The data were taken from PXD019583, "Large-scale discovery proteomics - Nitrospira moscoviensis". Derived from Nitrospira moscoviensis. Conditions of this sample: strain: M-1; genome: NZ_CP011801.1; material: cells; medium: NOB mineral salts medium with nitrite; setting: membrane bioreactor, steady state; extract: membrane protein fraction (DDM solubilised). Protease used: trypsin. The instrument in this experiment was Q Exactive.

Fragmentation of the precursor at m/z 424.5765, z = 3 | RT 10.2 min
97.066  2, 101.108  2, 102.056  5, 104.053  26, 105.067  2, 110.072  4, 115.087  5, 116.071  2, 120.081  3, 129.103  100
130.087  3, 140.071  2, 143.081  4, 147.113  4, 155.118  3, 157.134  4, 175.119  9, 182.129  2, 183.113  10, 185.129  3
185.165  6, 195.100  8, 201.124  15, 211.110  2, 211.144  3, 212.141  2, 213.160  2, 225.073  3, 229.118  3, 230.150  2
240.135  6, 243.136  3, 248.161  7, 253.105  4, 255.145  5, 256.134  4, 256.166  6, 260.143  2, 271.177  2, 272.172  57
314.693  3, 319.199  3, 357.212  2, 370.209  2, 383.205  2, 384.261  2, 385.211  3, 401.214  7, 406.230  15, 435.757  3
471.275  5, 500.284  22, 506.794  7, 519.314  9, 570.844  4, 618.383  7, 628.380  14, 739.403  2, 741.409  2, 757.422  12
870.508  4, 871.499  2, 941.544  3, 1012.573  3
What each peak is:
m/z 175.119: y1
m/z 272.172: y2
m/z 401.214: y3
m/z 500.284: y4
m/z 628.380: y5
m/z 314.693: y5++
m/z 757.422: y6
m/z 870.508: y7
m/z 435.757: y7++
m/z 941.544: y8
m/z 471.275: y8++
m/z 1012.573: y9
m/z 506.794: y9++
m/z 570.844: y10++
m/z 260.143: b2
m/z 255.145: y2-NH3
m/z 383.205: y3-H2O
m/z 370.209: y6-H2O++
m/z 115.087: int AA-CO
m/z 143.081: int AA
m/z 157.134: int AL-CO
m/z 185.129: int AL
m/z 243.136: int LE
m/z 256.166: int AAL
m/z 271.177: int KAA
m/z 357.212: int EKV
m/z 384.261: int KAAL
m/z 385.211: int AALE
m/z 101.108: K immonium
m/z 102.056: E immonium
m/z 104.053: M immonium
Ranked matches:
- MKAALEKVEPR: 0.99
Mods: none
Molecular formula: C55H98N16O16S
Error: +0.7 ppm
Intensity explained: 49%
Backbone bonds with an ion: 10 of 10
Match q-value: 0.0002
Species: Nitrospira moscoviensis
Another precursor seems to contribute: EVVISATK (2+, m/z 423.75): y1 147.113, b2 229.118, y2 248.161, y3 319.199, y4 406.230, y5 519.314, y6 618.383